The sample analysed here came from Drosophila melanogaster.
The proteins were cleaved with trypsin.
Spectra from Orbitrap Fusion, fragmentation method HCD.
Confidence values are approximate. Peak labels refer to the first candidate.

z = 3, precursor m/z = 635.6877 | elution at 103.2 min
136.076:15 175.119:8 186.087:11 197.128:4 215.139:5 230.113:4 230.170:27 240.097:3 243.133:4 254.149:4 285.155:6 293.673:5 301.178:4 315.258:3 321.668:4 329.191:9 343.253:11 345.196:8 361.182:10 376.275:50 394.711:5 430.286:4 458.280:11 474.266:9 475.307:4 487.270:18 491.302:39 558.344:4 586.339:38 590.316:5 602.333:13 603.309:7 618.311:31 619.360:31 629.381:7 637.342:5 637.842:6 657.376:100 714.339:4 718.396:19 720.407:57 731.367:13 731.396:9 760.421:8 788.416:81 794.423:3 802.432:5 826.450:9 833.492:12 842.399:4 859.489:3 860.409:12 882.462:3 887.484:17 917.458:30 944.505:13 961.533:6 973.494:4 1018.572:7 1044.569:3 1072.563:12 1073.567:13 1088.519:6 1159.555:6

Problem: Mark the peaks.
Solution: y1 = 376.275; y2 = 491.302; y3 = 619.360; y4 = 720.407; y5 = 833.492; y7 = 1018.572; b1 = 345.196; b2 = 458.280; b3 = 586.339; b4 = 657.376; b5 = 788.416; b6 = 887.484; b7 = 944.505; b8 = 1072.563; y3-NH3 = 602.333; y3-H2O++ = 301.178; a2 = 430.286; a3 = 558.344; a4 = 629.381; a5 = 760.421; a6 = 859.489; a8 = 1044.569; GQ internal = 186.087; LT-H2O internal = 197.128; LT internal = 215.139; TQ internal = 230.113; VGQ internal = 285.155; tag ion = 230.170; b8 iso1 = 1073.567

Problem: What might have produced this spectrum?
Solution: [TMT6plex]-DLQAMVGQLTQDK[TMT6plex]
Estimated confidence: confident

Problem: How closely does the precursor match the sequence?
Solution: That is an error of -1.6 ppm, since the calculated m/z is 635.6887.

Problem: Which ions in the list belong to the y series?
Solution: y1, y2, y3, y4, y5 and y7.

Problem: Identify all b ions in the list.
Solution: b1, b2, b3, b4, b5, b6, b7 and b8.

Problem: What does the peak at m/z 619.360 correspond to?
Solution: m/z 619.360: y3, the last 3 residues (QDK), charge 1+.